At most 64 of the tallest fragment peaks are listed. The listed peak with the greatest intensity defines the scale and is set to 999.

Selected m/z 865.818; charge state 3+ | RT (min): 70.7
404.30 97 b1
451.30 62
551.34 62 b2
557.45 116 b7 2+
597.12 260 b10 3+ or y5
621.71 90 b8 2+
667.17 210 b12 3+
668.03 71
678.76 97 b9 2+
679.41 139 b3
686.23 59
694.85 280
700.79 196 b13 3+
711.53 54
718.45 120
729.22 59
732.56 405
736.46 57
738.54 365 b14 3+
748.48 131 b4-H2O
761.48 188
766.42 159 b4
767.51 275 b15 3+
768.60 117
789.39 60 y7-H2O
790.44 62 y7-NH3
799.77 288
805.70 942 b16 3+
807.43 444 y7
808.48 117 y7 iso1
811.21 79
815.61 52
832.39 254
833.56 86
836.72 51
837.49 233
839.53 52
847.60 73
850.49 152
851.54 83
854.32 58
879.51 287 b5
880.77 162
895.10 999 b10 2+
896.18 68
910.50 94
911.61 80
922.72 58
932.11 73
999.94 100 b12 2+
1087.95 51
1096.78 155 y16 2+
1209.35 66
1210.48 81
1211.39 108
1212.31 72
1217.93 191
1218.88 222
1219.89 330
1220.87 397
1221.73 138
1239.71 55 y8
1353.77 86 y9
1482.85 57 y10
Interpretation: [+304.2071]-VFQSLPHENK[+304.2071]PLTLSNY
Confidence: 0.99
Modifications: a TMTpro tag on the N-terminus and a TMTpro tag on K10
Intensity explained: 52%
Taxon: Homo sapiens
Measured neutral mass: 2594.432 Da
Peptide ends: one end was not made by the enzyme

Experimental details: The sample material stems from Homo sapiens. Sample conditions: material: retina (macular punch inferior to fovea); mixed in multiplex: post-mortem interval 12 h and 18 h, 7 donors; fraction: high pH fraction 33% acetonitrile. Protein digestion was performed with trypsin. MS/MS on Orbitrap Eclipse, fragmentation by CID. Fragment m/z values are accurate only to about 0.5.